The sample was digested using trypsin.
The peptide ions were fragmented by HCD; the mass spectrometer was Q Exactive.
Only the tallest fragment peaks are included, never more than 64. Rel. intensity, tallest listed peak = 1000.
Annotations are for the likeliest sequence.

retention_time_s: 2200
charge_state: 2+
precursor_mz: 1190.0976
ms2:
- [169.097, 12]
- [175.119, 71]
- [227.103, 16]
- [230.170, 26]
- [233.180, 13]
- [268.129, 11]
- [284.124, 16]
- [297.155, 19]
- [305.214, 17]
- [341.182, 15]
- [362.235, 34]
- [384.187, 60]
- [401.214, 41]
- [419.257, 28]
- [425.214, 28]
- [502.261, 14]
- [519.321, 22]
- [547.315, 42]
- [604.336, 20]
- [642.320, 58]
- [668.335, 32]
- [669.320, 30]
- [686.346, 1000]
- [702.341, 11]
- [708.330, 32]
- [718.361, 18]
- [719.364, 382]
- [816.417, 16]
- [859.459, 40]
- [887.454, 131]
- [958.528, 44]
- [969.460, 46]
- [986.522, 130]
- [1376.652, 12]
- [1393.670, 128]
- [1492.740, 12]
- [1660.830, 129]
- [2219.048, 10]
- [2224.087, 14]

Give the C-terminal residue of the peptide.
Arginine [R].

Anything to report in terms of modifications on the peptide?
Yes, this peptide has a TMTpro tag on the N-terminus.

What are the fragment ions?
y1 +R at 175.119 | y3 +PE at 401.214 | y4 +T at 502.261 | y6 +PS at 686.346 | y9 +PAD at 969.460 | y13 at 1393.670 | y14 +V at 1492.740 | y16 +PA at 1660.830 | b1 +[TMTpro]-G at 362.235 | b2 +G at 419.257 | b3 +Q at 547.315 | b4 +G at 604.336 | b5 +D at 719.364 | b6 +P at 816.417 | b7 +A at 887.454 | b8 +V at 986.522 | y3-NH3 at 384.187 | y6-H2O at 668.335 | y6-NH3 at 669.320 | y13-NH3 at 1376.652 | b5-NH3 at 702.341 | a3 at 519.321 | a7 at 859.459 | a8 at 958.528 | int(PA) at 169.097 | int(PE) at 227.103 | int(DPA) at 284.124 | int(PAQ) at 297.155 | int(PAQQ) at 425.214 | tag ion at 305.214

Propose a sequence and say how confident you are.
[TMTpro]-GGQGDPAVPAQQPADPSTPER 0.99

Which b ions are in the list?
b1, b2, b3, b4, b5, b6, b7 and b8.

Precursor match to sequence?
Taking 1190.0966 as the calculated m/z, the error equals +0.8 ppm.

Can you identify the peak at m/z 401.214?
Peak at m/z 401.214, assigned y3: the last 3 residues (PER), charge 1+.